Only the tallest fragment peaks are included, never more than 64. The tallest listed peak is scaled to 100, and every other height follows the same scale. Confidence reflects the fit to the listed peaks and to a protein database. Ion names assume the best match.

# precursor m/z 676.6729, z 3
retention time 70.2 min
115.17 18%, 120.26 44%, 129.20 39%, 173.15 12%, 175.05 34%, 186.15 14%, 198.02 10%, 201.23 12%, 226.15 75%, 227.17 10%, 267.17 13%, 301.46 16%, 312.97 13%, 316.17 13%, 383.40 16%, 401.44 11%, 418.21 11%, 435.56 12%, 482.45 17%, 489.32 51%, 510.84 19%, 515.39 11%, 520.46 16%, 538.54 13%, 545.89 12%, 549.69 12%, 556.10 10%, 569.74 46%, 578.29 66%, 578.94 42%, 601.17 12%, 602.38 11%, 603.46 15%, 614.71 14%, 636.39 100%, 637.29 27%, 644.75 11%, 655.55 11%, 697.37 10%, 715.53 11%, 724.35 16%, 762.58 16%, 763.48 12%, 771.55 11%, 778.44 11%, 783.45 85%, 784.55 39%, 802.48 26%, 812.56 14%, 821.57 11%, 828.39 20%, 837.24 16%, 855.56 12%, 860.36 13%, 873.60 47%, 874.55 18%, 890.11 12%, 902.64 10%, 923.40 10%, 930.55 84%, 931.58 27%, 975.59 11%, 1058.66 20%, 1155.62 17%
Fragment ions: 175.05 = y_1 +R, 418.21 = y_3 +QD, 489.32 = y_4 +A, 636.39 = y_5 +F, 783.45 = y_6 +F, 930.55 = y_7 +F, 1058.66 = y_8 +Q, 1155.62 = y_9 +P, 578.29 = y_9++, 515.39 = b_5, 715.53 = b_7 +SL, 802.48 = b_8 +S, 873.60 = b_9 +A, 120.26 = imm. F, 637.29 = y_5 isotope, 784.55 = y_6 isotope, 874.55 = b_9 isotope, 931.58 = y_7 isotope
Ranked matches:
- TGKPMSLSAPQFFFAQDR | confident
Theoretical neutral mass: 2026.9935 Da | Precursor mass error: +1.7 ppm | Share of listed intensity explained: 49% | Backbone bonds with an ion: 11 of 17 | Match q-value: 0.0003 | Protein: Peptide chain release factor 3 (prfC, A0A1S1P0P6) | Residues the ladder does not order: T1-M5, S6-L7, Q16-D17

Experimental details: Species sampled: Methylorubrum extorquens PA1. Sample details: strain: PA1; material: bacterial cells. Cleavage enzyme: trypsin. The measurements used Orbitrap Fusion as the mass spectrometer and HCD for fragmentation. Fragment tolerance: 0.5 m/z.